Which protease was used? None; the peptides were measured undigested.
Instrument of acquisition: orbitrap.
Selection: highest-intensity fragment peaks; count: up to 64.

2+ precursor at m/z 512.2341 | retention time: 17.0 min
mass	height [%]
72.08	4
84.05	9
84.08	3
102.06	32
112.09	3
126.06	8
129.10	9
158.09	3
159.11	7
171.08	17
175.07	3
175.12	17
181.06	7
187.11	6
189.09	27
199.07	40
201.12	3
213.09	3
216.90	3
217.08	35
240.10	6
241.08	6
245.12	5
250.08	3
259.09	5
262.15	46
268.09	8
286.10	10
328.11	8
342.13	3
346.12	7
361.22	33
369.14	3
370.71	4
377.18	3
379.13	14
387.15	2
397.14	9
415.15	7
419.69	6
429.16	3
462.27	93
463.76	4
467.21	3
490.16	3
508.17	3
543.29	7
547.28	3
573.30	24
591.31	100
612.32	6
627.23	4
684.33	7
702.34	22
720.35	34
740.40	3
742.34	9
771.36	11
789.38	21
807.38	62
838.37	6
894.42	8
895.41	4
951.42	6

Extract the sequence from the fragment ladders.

The precursor appears at m/z 512.2341 with charge 2+; its neutral mass is 1022.454 Da.

The y ions, taken from the C-terminus, build up from water plus a proton (19.018):
y1 175.12: +156.10 = R
y2 262.15: +87.03 = S
y3 361.22: +99.07 = V
y4 462.27: +101.05 = T
y5 591.31: +129.04 = E
y6 720.35: +129.04 = E
y7 807.38: +87.03 = S
y8 894.42: +87.04 = S
Interval from the last y ion to the full peptide (MH+): 129.04 = E

Record: peptide ESSEETVSR, matched; mass 1022.452 Da, calculated.

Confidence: 0.99
Interpreted peaks:
  72.08 imm(V)
  84.05 imm(E-H2O)
  102.06 a(1)
  112.09 imm(R-NH3)
  158.09 y(1)-NH3
  159.11 internal VS-CO
  175.07 internal SS
  175.12 y(1)
  187.11 internal VS
  189.09 a(2)
  199.07 b(2)-H2O
  201.12 internal TV
  217.08 b(2)
  241.08 internal EE-H2O
  245.12 y(2)-NH3
  259.09 internal EE
  262.15 y(2)
  286.10 b(3)-H2O
  328.11 internal SEE-H2O
  346.12 internal SEE
  361.22 y(3)
  415.15 b(4)-H2O
  462.27 y(4)
  573.30 y(5)-H2O
  591.31 y(5)
  702.34 y(6)-H2O
  720.35 y(6)
  789.38 y(7)-H2O
  807.38 y(7)
  894.42 y(8)